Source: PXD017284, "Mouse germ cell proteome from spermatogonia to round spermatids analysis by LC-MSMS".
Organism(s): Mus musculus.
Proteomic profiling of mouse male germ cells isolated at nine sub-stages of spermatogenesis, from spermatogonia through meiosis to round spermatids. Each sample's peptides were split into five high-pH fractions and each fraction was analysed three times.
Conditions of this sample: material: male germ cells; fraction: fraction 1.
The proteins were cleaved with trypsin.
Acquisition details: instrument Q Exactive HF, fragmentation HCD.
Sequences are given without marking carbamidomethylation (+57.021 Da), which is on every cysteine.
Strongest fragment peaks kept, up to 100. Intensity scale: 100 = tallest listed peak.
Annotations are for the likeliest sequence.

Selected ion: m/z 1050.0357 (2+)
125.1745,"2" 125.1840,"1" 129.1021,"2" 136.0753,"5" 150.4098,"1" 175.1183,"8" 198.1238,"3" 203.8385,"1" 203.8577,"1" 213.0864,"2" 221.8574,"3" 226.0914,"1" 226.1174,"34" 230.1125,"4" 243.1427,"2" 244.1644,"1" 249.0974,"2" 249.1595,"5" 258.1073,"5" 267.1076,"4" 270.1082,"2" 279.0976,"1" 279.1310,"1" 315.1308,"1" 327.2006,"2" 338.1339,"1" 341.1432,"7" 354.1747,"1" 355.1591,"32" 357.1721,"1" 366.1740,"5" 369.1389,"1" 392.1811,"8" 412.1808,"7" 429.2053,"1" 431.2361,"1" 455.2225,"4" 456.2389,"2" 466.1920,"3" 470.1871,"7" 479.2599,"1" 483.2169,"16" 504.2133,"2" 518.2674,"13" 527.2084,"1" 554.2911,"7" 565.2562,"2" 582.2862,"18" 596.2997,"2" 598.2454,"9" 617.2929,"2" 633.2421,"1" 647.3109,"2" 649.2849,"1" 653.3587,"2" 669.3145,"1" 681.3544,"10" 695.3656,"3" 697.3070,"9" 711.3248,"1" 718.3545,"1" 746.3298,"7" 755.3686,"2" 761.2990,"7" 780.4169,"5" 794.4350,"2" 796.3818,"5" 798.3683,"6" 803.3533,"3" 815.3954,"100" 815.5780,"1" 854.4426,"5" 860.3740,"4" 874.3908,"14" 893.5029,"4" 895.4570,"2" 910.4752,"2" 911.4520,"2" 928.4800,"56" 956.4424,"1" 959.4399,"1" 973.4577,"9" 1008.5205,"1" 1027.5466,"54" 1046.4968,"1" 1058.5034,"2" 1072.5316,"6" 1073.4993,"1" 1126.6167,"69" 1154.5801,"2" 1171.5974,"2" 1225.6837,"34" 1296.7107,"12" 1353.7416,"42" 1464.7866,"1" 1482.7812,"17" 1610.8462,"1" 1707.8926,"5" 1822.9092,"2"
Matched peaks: 175.1183 y1 +R, 431.2361 y3 +QQ, 518.2674 y4 +S, 647.3109 y5 +E, 718.3545 y6 +A, 815.3954 y7 +P, 928.4800 y8 +L, 1027.5466 y9 +V, 1126.6167 y10 +V, 1225.6837 y11 +V, 1296.7107 y12 +A, 1353.7416 y13 +G, 1482.7812 y14 +E, 1610.8462 y15 +Q, 1707.8926 y16 +P, 854.4426 y16(2+), 1822.9092 y17 +D, 392.1811 b3 +IYD, 617.2929 b5 +PQ, 746.3298 b6 +E, 803.3533 b7 +G, 874.3908 b8 +A, 973.4577 b9 +V, 1072.5316 b10 +V, 1171.5974 b11 +V, 798.3683 y7-17, 910.4752 y8-18, 911.4520 y8-17, 1464.7866 y14-18, 956.4424 b9-17, 1154.5801 b11-17, 249.1595 a2, 198.1238 int. PQ-28, 213.0864 int. DP, 226.1174 int. PQ, 230.1125 int. QE-28, 258.1073 int. QE, 279.0976 int. YD, 315.1308 int. QEG, 327.2006 int. GAVV, 341.1432 int. DPQ, 355.1591 int. PQE, 357.1721 int. EGAV, 412.1808 int. PQEG, 470.1871 int. DPQE, 483.2169 int. PQEGA, 582.2862 int. PQEGAV, 136.0753 imm(Y)
Interpretation: IYDPQEGAVVVLPAESQQR
P(correct): 99%
PTMs: none; Matched intensity: 82%; Backbone bonds with an ion: 16 of 18; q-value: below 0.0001; Protein match: Testis-expressed protein 10 (Tex10, Q3URQ0)